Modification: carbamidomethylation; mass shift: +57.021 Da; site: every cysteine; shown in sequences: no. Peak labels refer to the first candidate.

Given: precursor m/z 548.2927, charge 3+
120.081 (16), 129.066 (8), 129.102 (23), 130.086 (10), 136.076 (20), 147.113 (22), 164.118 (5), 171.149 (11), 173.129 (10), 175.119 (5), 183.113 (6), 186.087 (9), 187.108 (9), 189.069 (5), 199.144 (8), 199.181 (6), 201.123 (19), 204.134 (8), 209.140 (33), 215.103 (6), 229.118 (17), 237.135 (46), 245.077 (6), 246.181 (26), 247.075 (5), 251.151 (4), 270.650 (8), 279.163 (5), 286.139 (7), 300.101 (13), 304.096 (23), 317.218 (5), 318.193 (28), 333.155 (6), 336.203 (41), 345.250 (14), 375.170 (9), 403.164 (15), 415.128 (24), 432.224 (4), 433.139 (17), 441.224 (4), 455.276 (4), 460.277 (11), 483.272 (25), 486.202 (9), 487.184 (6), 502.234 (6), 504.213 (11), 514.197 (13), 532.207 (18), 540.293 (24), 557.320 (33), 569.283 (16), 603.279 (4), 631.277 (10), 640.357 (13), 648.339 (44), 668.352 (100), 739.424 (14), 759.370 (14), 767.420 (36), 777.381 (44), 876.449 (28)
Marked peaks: b6 at 668.352, b2 at 237.135, b3 at 336.203, b7 at 767.420, a2 at 209.140, b3-H2O at 318.193, b4 at 483.272, b5 at 540.293, int(GMD) at 304.096, immonium F at 120.081, int(GMDV) at 403.164, a7 at 739.424, a6 at 640.357, int(VV-CO) at 171.149, int(VSGM) at 375.170, int(VS) at 187.108, int(GQ) at 186.087, int(VV) at 199.144, b5^2 at 270.650, int(DV) at 215.103, int(FGQ) at 333.155, y1 at 175.119, int(GM) at 189.069, int(MD) at 247.075, int(VFGQ) at 432.224, a4 at 455.276
First choice: HVVFGQVVSGMDVIR [0.90]
Modified residues: none | Elemental formula: C73H119N21O20S | Calculated mass: 1641.8661 Da | Intensity explained: 48% | Bonds covered: 7 of 14 | Residues the ladder does not order: H1-V2, V8-I14

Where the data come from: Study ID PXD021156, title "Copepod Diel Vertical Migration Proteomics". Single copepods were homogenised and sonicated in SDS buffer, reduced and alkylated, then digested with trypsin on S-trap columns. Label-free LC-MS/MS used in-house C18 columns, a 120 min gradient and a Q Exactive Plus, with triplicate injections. Conditions of this sample: organism: Pleuromamma xiphias; material: whole body (single copepod); setting: open ocean, subtropical Atlantic, plankton tow. Proteins were digested with trypsin. Fragmentation: HCD.